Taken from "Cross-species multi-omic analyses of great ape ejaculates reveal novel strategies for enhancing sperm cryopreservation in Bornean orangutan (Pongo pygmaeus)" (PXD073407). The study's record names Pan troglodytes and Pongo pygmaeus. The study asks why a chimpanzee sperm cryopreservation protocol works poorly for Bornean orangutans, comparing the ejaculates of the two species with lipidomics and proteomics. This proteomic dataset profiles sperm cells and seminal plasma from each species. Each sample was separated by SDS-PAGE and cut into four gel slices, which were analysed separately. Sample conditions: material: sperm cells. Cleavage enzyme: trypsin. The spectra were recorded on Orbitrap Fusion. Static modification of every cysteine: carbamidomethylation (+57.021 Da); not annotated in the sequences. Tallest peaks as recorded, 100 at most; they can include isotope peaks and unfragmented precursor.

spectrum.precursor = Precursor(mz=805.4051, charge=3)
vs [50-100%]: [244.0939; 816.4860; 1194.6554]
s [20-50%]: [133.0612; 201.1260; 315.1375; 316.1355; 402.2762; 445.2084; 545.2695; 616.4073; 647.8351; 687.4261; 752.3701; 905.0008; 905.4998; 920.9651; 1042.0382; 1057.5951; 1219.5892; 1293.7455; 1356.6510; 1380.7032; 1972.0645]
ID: DQAQYGLTDEVHQLEATIAALK
P(correct): 0.90
Modified residues: none | Mass error: -7.9 ppm | Bond coverage: 8 of 21 | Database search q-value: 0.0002 | Precursor neutral mass: 2413.193 Da
Fragment ions: b2 = 244.0939 | b3 = 315.1375 | y4 = 402.2762 | y6 = 616.4073 | y8 = 816.4860 | y17²⁺ = 905.0008 | y17²⁺ 13C = 905.4998 | y19-NH3²⁺ = 1042.0382 | y12 = 1293.7455 | y18 = 1972.0645